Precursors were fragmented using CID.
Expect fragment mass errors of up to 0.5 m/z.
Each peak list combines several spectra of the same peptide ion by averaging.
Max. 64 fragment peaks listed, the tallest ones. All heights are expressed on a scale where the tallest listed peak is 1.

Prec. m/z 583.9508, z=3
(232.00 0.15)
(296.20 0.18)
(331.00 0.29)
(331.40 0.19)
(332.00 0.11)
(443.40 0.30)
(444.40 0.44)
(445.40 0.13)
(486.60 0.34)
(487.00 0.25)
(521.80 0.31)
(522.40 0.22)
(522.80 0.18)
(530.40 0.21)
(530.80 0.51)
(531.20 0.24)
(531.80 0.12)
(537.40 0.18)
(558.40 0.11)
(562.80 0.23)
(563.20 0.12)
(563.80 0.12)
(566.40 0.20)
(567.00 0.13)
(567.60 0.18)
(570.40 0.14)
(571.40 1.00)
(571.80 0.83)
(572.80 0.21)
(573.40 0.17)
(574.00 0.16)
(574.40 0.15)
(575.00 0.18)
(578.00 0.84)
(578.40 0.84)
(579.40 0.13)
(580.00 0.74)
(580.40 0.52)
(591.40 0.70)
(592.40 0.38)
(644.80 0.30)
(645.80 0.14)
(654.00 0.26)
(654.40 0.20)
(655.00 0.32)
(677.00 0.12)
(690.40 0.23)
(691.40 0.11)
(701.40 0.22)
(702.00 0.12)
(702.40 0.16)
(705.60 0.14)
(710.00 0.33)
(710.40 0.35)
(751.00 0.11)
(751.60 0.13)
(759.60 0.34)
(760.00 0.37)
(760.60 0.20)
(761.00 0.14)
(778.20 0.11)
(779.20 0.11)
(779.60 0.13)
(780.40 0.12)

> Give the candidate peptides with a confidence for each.
  DTHC(cam)YTPNAVFIVGR 0.99

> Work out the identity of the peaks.
y_2 232.00
y_3 331.40
y_4 444.40
y_4 13C 445.40
y_9 2+ 487.00
b_9 2+ 530.80
y_10 2+ 537.40
y_5-H2O 573.40
precursor-H2O 3+ 578.00
b_10 2+ 580.40
y_5 591.40
b_11 2+ 654.00
y_6 690.40
y_6 13C 691.40
b_12 2+ 710.40
b_13 2+ 760.00
b_6 778.20

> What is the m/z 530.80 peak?
That's b_9 2+ at m/z 530.80, in other words the first 9 residues (DTHCYTPNA), charge 2+.

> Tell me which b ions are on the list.
b6, b9, b10, b11, b12 and b13.

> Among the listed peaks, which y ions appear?
y2, y3, y4, y5, y6, y9 and y10.